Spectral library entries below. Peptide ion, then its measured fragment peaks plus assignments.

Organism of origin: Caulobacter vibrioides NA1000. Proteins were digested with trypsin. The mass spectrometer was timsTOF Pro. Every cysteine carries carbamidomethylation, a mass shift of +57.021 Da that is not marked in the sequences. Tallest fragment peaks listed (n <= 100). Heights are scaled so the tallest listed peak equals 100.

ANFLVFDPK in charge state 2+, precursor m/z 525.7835
120.440 2
226.150 11
244.165 90 y2
245.094 9
261.155 10
262.120 9
266.856 11
269.899 4
288.137 5
313.161 8
315.142 9 b3-18
316.129 10 b3-17
333.152 14 b3
333.335 2
357.196 4
360.198 6
360.228 7 int FLV
363.174 5
387.208 10
387.878 10
391.774 7
402.220 12
404.752 5
409.782 5
425.881 6
426.747 6
428.224 8 b4-18
447.239 5
461.241 9
464.727 8
475.255 6 int LVFD
506.258 45 y4
546.293 6
550.346 7
605.324 100 y5
605.349 6
625.338 4
651.366 4
695.351 3
718.411 41 y6
719.445 11
737.364 4
865.476 9 y7
883.491 4
884.296 2
947.433 2
Confidence: 0.99

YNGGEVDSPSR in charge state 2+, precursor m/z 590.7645
236.051 4
251.119 7
261.088 8 b2-17
278.110 11 b2
295.103 7
319.141 6
324.076 9
326.135 4
330.145 5
335.131 14 b3
340.125 4
341.110 13
347.128 10
348.138 5
351.099 5
357.154 5
358.135 13 int NGGE
359.200 4 y3
360.146 6
360.205 10
371.186 6
375.159 7
383.160 6
390.135 4
392.161 4 b4
395.690 6
398.179 5
413.129 5
418.165 5
419.653 5
420.185 5
422.174 5
442.150 5
443.967 6
446.234 18 y4
447.242 18
452.209 7 y9(2+)
452.680 5
454.967 5
457.203 8
458.185 5
459.155 4
461.632 5
462.163 4
466.759 6
474.968 4
476.182 10
480.165 3
483.209 5
483.700 8
486.134 7
486.157 10
487.172 4
487.193 6
491.722 4
492.221 6
497.286 4
500.231 5 y10-18(2+)
503.188 7 b5-18
504.172 23 b5-17
504.188 10
509.228 4 y10(2+)
510.959 5
516.184 4
520.726 8
521.207 5 b5
522.202 5
539.174 4
554.246 6
561.267 49 y5
573.250 14
573.732 6
574.756 4
582.241 15 precursor-17(2+)
593.732 5
603.234 5 b6-17
660.280 4
660.329 89 y6
660.351 7
661.794 4
687.997 8
708.305 4
771.326 5
789.373 8 y7
820.849 6
823.319 5
824.428 5
846.401 22 y8
865.341 4
867.089 5
885.407 4 y9-18
903.417 100 y9
948.385 10
982.428 9
1000.431 13 y10-17
1017.383 5
1017.462 4 y10
1018.458 18
1162.516 59
1180.523 74 precursor
Confidence: 0.99